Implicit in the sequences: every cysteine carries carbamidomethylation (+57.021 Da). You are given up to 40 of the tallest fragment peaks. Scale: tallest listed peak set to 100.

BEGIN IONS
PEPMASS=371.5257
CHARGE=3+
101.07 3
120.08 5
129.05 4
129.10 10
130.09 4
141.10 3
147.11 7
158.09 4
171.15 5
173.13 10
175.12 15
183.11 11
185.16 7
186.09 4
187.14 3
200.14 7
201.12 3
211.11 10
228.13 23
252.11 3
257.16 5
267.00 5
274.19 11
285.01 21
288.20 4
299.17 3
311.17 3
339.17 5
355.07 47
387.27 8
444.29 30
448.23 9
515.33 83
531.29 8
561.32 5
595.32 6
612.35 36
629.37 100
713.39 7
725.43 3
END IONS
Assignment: NHTAQLCLR - strong, 90%
Modifications: only the fixed ones
Calculated monoisotopic mass: 1111.5557 Da
Share of listed intensity explained: 8%
Bond coverage: 5 of 8
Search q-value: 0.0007
Neutral mass: 1111.555 Da
Residues whose order the peaks leave open: N1-H2, T3-Q5
Marked peaks: y1 +R = 175.12, y2 +L = 288.20, y3 +C = 448.23, y4 +L = 561.32, b2 +NH = 252.11, y1-17 = 158.09, imm(Q) = 101.07

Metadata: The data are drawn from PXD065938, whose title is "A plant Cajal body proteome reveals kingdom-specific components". The material is from Nicotiana benthamiana. Sample conditions: material: leaf nuclear fractions and isolated Cajal bodies; extract: fluorescence-activated sorted nuclei and particles, crosslink reversed; method: label-free, Orbitrap Exploris 480, top20 HCD; pooled peak list. Digestion of the proteins employed trypsin. Peaks come from MaxQuant's processed lists, in which most multiply charged fragments are given as 1+.